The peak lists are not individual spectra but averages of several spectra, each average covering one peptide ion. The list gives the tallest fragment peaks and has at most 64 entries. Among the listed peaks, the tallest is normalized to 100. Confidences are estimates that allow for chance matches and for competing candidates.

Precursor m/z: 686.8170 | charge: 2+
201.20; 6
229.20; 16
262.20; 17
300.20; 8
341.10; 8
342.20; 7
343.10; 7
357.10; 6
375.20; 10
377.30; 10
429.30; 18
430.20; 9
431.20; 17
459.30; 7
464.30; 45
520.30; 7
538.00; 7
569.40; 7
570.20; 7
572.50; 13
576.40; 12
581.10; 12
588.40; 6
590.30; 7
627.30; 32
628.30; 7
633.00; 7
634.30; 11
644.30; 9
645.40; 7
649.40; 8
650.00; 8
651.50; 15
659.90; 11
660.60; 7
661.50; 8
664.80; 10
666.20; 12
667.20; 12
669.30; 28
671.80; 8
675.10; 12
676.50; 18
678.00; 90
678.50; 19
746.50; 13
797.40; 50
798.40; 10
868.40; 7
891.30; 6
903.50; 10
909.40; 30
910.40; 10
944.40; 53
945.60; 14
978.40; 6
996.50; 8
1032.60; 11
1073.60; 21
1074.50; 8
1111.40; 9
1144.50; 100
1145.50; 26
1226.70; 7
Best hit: VEAEFLGYSDDK
Confidence in the match: firm
Modifications: none; Elemental formula: C61H89N13O23; Bonds covered: 9 of 11; Protein match: Actin cytoskeleton-regulatory complex protein sla1 (sla1, O13736); Position in protein: 662-673; Species: Schizosaccharomyces pombe; Residues the ladder does not order: V1-E2, L6-G7
Labelled peaks: 201.20 = a2, 229.20 = b2, 262.20 = y2, 300.20 = b3, 377.30 = y3, 429.30 = b4, 464.30 = y4, 576.40 = b5, 627.30 = y5, 628.30 = y5 isotope, 661.50 = a6, 678.00 = parent-H2O^2, 746.50 = b7, 797.40 = y7, 798.40 = y7 isotope, 909.40 = b8, 910.40 = b8 isotope, 944.40 = y8, 945.60 = y8 isotope, 978.40 = b9-H2O, 996.50 = b9, 1073.60 = y9, 1074.50 = y9 isotope, 1144.50 = y10, 1145.50 = y10 isotope, 1226.70 = b11

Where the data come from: Species: Schizosaccharomyces pombe. Precursors were fragmented using CID. Fragments were measured at unit resolution, so match them within 0.5 m/z.